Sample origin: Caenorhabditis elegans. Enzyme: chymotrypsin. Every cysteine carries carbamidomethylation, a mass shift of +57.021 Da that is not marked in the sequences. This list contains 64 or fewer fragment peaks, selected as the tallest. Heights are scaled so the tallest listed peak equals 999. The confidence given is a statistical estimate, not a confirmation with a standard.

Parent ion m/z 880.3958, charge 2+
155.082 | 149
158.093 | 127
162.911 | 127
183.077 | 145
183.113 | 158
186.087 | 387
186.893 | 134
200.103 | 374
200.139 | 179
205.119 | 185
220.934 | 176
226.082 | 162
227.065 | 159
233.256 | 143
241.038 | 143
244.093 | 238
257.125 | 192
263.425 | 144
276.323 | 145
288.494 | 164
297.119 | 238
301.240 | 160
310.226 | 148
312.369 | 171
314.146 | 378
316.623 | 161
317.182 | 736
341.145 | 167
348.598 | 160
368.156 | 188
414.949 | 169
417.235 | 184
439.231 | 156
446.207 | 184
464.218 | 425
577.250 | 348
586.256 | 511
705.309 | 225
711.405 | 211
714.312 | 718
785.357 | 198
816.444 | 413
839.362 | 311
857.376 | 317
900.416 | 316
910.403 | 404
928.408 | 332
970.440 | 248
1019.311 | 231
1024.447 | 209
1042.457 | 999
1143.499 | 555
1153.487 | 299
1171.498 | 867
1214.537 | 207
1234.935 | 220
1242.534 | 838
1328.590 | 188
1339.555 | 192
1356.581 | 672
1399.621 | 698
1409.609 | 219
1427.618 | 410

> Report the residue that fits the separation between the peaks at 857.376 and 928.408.
The gap is 71.032, which matches alanine (A), residue mass 71.037.

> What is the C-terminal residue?
It is serine (S).

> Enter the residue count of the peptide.
The peptide has 17 residues.

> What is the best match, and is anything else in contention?
EAADARDQANEANAQVS (prob. 0.99)

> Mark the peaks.
158.09 [internal AN-CO], 183.08 [b2-H2O], 186.09 [internal AN], 200.10 [internal QA], 205.12 [y2], 244.09 [internal DQ], 257.13 [internal ANA], 314.15 [internal QAN], 577.25 [b11-H2O(2+)], 586.26 [b11(2+)], 705.31 [b14-H2O(2+)], 714.31 [b14(2+)], 839.36 [b8-H2O], 857.38 [b8], 900.42 [a9], 910.40 [b9-H2O], 928.41 [b9], 1024.45 [b10-H2O], 1042.46 [b10], 1143.50 [a11], 1153.49 [b11-H2O], 1171.50 [b11], 1214.54 [a12], 1242.53 [b12], 1328.59 [a13], 1339.56 [b13-NH3], 1356.58 [b13], 1399.62 [a14], 1409.61 [b14-H2O], 1427.62 [b14]

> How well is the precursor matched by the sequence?
Expected m/z 880.3957; deviation +0.1 ppm.

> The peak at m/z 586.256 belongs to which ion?
At m/z 586.256 the ion is b11(2+), which denotes the first 11 residues (EAADARDQANE), charge 2+.

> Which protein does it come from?
Myosin-4 (unc-54, P02566), residues 1714 to 1730.